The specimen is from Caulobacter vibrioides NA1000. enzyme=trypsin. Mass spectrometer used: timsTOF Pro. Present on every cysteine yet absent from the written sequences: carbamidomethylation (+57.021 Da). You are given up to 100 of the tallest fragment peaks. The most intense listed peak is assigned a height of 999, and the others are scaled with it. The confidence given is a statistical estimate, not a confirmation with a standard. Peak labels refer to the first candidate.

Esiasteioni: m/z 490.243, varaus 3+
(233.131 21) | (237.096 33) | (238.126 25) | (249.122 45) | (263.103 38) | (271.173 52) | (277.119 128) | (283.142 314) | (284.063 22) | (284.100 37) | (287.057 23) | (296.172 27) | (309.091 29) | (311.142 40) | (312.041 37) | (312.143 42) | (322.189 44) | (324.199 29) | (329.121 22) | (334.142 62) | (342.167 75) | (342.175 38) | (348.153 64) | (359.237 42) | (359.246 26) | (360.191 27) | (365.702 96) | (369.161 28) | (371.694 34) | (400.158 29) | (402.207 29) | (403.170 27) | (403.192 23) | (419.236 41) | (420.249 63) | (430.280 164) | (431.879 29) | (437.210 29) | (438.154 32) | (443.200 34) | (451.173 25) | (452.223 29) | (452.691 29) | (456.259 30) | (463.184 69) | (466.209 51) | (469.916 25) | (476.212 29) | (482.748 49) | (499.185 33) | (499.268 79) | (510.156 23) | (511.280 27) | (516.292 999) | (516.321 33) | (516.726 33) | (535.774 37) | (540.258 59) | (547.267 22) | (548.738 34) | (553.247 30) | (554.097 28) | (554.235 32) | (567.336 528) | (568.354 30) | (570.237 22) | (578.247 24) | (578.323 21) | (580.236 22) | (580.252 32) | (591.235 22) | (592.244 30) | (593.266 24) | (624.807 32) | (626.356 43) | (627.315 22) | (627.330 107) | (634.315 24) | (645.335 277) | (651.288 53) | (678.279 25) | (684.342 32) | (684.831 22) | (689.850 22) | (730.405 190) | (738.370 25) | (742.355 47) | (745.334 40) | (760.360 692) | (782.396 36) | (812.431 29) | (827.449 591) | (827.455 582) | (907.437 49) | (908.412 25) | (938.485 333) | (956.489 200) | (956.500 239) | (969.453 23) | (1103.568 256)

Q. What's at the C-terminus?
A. Arginine, R.

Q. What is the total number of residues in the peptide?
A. A total of 12 residues.

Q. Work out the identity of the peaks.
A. 359.237 is y_3 +ALR; 430.280 is y_4 +A; 567.336 is y_5 +H; 730.405 is y_6 +Y; 365.702 is y_6²⁺; 827.455 is y_7 +P; 956.500 is y_8 +E; 1103.568 is y_9 +F; 684.342 is y_11²⁺ +TY; 271.173 is y_2-NH3; 938.485 is y_8-H2O; 624.807 is y_10-H2O²⁺; 348.153 is b_3-H2O; 540.258 is int(PYHAA)

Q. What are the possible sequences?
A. TTYFEPYHAALR (confidence 0.99)
Likely also present: AFDEPPFR (2+), giving 322.189 is y_2; 334.142 is b_3; 463.184 is b_4; 516.292 is y_4; 645.335 is y_5; 907.437 is y_7